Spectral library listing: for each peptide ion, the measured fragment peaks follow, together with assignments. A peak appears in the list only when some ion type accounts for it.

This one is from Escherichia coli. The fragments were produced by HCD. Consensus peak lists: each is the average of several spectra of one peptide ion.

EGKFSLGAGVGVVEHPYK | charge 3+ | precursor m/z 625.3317
102.055=13.0 "a1"
110.072=15.9 "imm H"
120.081=39.1 "imm F"
129.102=100.0 "y1-H2O"
136.076=98.2 "imm Y"
147.113=14.3 "y1"
223.108=15.9 "b4-NH3 2+"
242.150=10.8 "internal LGA"
386.704=11.2 "y6 2+"
407.229=23.1 "y3"
544.288=12.0 "y4"
673.330=13.9 "y5"
772.399=35.5 "y6"
829.418=13.2 "b9-H2O"
847.433=24.8 "b9"
928.493=58.5 "y8"
1084.591=10.9 "y10"
Est. probability: 99%

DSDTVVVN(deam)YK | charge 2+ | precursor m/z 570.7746
129.102=64.8 "y1-H2O"
130.086=34.8 "y1-NH3"
136.076=54.5 "imm Y"
147.113=72.1 "y1"
171.149=8.2 "internal VV-CO"
173.128=25.4 "internal TV-CO"
175.071=56.7 "a2"
183.113=6.8 "internal TV-H2O"
185.056=33.1 "b2-H2O"
189.087=9.9 "internal DT-CO"
199.071=9.2 "internal DT-H2O"
199.144=10.5 "internal VV"
201.123=23.1 "internal TV"
203.066=33.4 "b2"
217.082=16.1 "internal DT"
286.104=7.1 "internal SDT-H2O"
292.167=6.8 "y2-H2O"
298.140=14.0 "internal DTV-H2O"
300.082=19.3 "b3-H2O"
300.193=6.5 "internal TVV"
304.115=4.2 "internal SDT"
310.176=100.0 "y2"
316.151=9.6 "internal DTV"
318.093=10.5 "b3"
378.169=7.1 "internal VN(deam)Y"
401.130=27.0 "b4-H2O"
415.218=9.8 "internal DTVV"
419.140=16.6 "b4"
425.201=49.6 "y3"
500.199=9.2 "b5-H2O"
506.264=5.6 "y4-H2O"
524.272=29.0 "y4"
623.340=31.9 "y5"
722.411=15.6 "y6"
823.459=10.9 "y7"
938.479=12.0 "y8"
Est. probability: 99%

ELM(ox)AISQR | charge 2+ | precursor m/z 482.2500
101.072=11.0 "imm Q"
102.055=15.0 "a1"
158.093=12.3 "y1-NH3"
175.119=60.9 "y1"
215.139=35.7 "a2"
225.124=15.7 "b2-H2O"
243.134=17.5 "b2"
303.180=10.3 "y2"
329.188=25.5 "y6-CH4SO 2+"
361.191=12.0 "y6 2+"
372.159=82.9 "b3-H2O"
390.210=100.0 "y3"
443.196=17.4 "b4-H2O"
503.294=40.2 "y4"
574.332=81.2 "y5"
657.365=26.2 "y6-CH4SO"
661.332=53.8 "b6"
721.366=23.2 "y6"
Est. probability: 99%